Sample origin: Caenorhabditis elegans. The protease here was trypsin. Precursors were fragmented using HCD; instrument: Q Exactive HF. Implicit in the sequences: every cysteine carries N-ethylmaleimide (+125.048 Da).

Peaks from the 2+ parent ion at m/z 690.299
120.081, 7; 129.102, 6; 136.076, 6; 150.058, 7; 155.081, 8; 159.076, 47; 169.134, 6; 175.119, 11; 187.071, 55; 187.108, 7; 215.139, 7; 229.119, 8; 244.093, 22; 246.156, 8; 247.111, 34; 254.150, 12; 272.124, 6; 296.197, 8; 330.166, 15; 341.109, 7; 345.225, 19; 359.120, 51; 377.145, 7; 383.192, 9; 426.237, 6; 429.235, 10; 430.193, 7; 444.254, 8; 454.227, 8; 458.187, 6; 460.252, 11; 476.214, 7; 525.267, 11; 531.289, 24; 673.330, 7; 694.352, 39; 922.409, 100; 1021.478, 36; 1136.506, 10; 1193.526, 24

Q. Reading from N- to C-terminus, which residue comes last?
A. It is arginine (R).

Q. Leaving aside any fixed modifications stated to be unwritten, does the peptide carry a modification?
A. No.

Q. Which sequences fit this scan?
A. DAGDVCYADVAR
Confidence: 0.99

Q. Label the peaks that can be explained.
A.
mz,ion
136.076,immonium Y
159.076,a2
175.119,y1
187.071,b2
244.093,b3
246.156,y2
272.124,internal GDV
341.109,b4-H2O
345.225,y3
359.120,b4
430.193,a5
458.187,b5
460.252,y4
531.289,y5
694.352,y6
922.409,y7
1021.478,y8
1136.506,y9
1193.526,y10

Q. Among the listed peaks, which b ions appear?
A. b2, b3, b4 and b5.

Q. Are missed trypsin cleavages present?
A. Zero missed sites.